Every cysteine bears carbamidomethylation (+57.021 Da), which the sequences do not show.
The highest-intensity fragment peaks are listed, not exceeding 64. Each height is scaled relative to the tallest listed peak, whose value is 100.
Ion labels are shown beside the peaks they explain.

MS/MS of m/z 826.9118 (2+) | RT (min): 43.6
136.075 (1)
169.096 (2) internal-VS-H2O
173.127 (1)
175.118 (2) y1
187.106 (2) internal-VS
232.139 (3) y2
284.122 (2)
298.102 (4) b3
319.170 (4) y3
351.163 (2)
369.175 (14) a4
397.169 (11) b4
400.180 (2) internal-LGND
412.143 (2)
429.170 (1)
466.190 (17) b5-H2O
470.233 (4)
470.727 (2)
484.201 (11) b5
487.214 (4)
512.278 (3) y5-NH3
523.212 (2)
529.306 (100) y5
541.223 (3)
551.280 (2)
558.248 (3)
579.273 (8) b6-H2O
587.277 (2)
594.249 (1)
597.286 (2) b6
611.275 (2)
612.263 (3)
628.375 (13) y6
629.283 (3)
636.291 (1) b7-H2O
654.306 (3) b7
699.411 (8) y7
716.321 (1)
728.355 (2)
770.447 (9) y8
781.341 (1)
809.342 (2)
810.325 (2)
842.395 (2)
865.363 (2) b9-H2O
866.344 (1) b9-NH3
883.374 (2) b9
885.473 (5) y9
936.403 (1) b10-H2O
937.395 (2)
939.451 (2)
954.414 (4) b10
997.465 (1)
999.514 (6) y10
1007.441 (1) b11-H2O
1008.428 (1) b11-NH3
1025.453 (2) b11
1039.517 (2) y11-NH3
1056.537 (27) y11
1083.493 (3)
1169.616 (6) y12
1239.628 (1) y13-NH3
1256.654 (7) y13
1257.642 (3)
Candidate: [-17.0265]-QADVSLGNDAAVPLSGR
Match confidence: 0.99
Modified residues: cyclisation to pyroglutamate on the N-terminus
Chemical formula: C69H113N21O26
Error: -4.5 ppm
Share of listed intensity explained: 82%
From protein: RNA binding protein fox-1 homolog 2 (RBFOX2, O43251)
Residues the ladder does not order: Q1-D3, P13-L14

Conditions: Taxon: Homo sapiens. Fragmentation: HCD.